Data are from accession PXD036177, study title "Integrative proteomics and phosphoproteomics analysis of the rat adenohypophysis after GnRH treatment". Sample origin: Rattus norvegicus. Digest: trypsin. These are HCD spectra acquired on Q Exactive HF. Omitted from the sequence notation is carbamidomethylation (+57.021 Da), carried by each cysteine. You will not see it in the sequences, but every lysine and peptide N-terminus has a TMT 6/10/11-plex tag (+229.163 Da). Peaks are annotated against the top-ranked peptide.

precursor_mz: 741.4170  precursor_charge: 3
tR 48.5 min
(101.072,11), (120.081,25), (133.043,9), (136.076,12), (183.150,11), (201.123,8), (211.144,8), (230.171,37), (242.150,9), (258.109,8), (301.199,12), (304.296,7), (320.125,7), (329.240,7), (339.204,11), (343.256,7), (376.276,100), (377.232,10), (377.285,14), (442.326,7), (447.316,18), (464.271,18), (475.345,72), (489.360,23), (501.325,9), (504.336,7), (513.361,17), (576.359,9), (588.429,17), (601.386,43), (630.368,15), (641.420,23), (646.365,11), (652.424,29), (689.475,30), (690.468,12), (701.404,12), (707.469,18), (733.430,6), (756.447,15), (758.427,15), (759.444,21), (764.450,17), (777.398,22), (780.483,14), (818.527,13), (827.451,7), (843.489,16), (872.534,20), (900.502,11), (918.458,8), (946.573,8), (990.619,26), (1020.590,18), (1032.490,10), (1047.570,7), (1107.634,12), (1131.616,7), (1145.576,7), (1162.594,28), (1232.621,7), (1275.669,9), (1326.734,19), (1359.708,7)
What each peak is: 376.276 [y1 +K]; 489.360 [y2 +I]; 652.424 [y3 +Y]; 780.483 [y4 +Q]; 990.619 [y6 +PL]; 630.368 [b4]; 701.404 [b5 +A]; 758.427 [b6 +G]; 918.458 [b7 +C]; 1032.490 [b8 +N]; 1145.576 [b9 +L]; 1232.621 [b10 +S]; 339.204 [internal PLQ]; 101.072 [immonium Q]; 133.043 [immonium C(cam)]; 136.076 [immonium Y]; 230.171 [intact tag]
Best hit: ALTDAGCNLSPLQYIK - 99%
Chemical formula: C93[13C]8H166N22[15N]2O29S; Calculated mass: 2221.2182 Da; Mass error: +4.9 ppm; Explained intensity: 33%; Bond coverage: 11 of 15; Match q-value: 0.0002; From protein: Sec1 family domain-containing protein 1 (Scfd1, Q62991); Residues: 474-489; Protein's organism: Rattus norvegicus